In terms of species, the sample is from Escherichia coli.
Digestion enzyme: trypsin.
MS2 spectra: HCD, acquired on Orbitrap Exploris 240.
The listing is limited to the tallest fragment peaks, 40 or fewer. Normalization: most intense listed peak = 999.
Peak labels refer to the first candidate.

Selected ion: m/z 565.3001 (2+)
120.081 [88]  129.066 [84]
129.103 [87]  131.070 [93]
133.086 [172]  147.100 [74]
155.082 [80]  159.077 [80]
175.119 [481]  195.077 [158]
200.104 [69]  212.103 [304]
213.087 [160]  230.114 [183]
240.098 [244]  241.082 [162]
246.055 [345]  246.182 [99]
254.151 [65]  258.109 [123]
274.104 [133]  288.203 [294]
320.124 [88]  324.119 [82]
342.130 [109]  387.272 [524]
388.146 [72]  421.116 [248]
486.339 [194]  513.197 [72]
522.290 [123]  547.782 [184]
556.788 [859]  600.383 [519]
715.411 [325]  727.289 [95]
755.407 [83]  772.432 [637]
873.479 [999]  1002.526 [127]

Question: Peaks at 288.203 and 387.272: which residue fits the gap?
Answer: Gap 99.069: valine (V), residue mass 99.068.

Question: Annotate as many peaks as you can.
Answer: y1 at 175.119, y2 at 288.203, y3 at 387.272, y4 at 486.339, y5 at 600.383, y6 at 715.411, y7 at 772.432, y8 at 873.479, y7-NH3 at 755.407, b2-NH3 at 240.098, b5-NH3 at 513.197, p-NH3(2+) at 556.788, internal TG at 159.077, internal QT-H2O at 212.103, internal QT at 230.114, internal TGD at 274.104, internal TGDN at 388.146

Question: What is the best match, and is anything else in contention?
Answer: QQTGDNVVIR, probability 0.99

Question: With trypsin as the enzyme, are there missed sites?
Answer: No site was missed.